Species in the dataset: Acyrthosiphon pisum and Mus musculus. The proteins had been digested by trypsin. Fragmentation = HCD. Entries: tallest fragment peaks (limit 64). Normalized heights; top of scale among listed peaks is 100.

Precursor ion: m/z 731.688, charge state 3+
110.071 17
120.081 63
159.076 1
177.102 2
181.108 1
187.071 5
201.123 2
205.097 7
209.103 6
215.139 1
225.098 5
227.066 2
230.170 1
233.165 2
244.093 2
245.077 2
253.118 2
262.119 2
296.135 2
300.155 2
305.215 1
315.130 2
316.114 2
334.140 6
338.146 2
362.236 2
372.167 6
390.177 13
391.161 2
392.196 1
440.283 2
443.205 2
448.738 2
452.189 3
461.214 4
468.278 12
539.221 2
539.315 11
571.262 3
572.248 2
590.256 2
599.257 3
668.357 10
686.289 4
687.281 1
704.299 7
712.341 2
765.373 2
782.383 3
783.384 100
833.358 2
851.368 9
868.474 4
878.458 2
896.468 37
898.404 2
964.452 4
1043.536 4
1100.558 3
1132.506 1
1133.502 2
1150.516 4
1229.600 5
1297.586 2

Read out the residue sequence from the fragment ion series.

Precursor (3+) at m/z 731.688: neutral mass 2192.042 Da.

From the C-terminus, the y series, with water plus one proton (19.018) as its origin:
y2 253.118: +234.100 = a gap consistent with A + Y, or F + S, or H + P
y3 390.177: +137.059 = H
y4 461.214: +71.037 = A
y5 590.256: +129.042 = E
y6 704.299: +114.043 = N
y7 851.368: +147.069 = F
y8 964.452: +113.084 = L/I
y(n) 1150.516: +186.064 = a gap consistent with W, or A + D, or E + G
y(n) 1297.586: +147.070 = F
From the last y ion to the whole peptide (MH+): 895.46 = a stretch of undetermined residues

b series read N-terminus first; origin at a proton (1.007):
b1 468.278: +467.271 = Y with the terminal +304.21
b2 539.315: +71.037 = A
b3 668.357: +129.042 = E
b4 783.384: +115.027 = D
b5 896.468: +113.084 = L/I
b6 1043.536: +147.068 = F
b7 1100.558: +57.022 = G
b8 1229.600: +129.042 = E

Result: (+304.21)-YAEDLFGELFNEAH[234.100 Da], incomplete where a mass is shown. L is written for L/I.

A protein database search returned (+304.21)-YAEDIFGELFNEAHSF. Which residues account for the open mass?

The gap of 234.100 is SF, calculated 234.100.
The whole peptide comes to 2192.039 Da, against 2192.042 measured.

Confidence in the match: 0.99
Assigned peaks: immonium H 110.071, immonium F 120.081, int(GE-CO) 159.076, int(FG-CO) 177.102, int(AH-CO) 181.108, int(GE) 187.071, int(FG) 205.097, int(AH) 209.103, int(HS) 225.098, int(ED-H2O) 227.066, int(NE) 244.093, int(ED) 245.077, y2 253.118, int(FN) 262.119, int(AHS) 296.135, int(GEL) 300.155, tag ion 305.215, int(NEA) 315.130, int(AED) 316.114, int(FGE) 334.140, int(EAH) 338.146, y3-H2O 372.167, y3 390.177, int(FNE) 391.161, a1 440.283, y4-H2O 443.205, int(NEAH) 452.189, y4 461.214, b1 468.278, b2 539.315, y5-H2O 572.248, y5 590.256, b3 668.357, y6-H2O 686.289, y6 704.299, b4-H2O 765.373, b4 783.384, y7-H2O 833.358, y7 851.368, a5 868.474, b5-H2O 878.458, b5 896.468, y8 964.452, b6 1043.536, b7 1100.558, y10-H2O 1132.506, y10-H2O iso1 1133.502, y10 1150.516, b8 1229.600, y11 1297.586